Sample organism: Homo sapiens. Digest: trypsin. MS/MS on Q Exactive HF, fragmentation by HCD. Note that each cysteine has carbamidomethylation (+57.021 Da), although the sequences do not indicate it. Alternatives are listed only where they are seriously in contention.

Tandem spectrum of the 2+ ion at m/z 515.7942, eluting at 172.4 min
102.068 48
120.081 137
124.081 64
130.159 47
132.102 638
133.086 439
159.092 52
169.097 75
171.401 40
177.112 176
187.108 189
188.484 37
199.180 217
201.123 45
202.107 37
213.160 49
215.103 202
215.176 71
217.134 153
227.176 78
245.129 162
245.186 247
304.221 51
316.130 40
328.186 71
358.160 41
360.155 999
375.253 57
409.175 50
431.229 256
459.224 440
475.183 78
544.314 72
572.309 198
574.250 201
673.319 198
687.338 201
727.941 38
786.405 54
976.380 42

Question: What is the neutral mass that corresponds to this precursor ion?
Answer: Multiplying (m/z − 1.00728) by 2 gives a neutral mass of 1029.574 Da.

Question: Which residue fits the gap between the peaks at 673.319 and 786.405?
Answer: The peaks are 113.086 apart, matching leucine or isoleucine (L/I) with residue mass 113.084.

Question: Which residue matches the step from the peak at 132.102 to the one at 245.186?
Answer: Measured gap 113.084 versus residue mass 113.084: a match to leucine or isoleucine (L/I).

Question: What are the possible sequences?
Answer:
#1 VDPFDVLIL (0.99)

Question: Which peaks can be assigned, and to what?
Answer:
ion	m/z
internal-DPF	360.155
y1	132.102
b4	459.224
a4	431.229
y2	245.186
b2	215.103
b5	574.250
b6	673.319
internal-PFDVL	572.309
a2	187.108
Imm-F	120.081
y2-H2O	227.176
internal-DPFD	475.183
internal-DVL	328.186
b7	786.405

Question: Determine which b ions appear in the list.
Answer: b2, b4, b5, b6 and b7.

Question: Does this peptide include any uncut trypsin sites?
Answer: Missed sites: 0.

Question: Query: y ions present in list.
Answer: y1 and y2.

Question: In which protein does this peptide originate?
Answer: Sodium-coupled neutral amino acid transporter 3 (SLC38A3, Q99624), residues 359 to 367.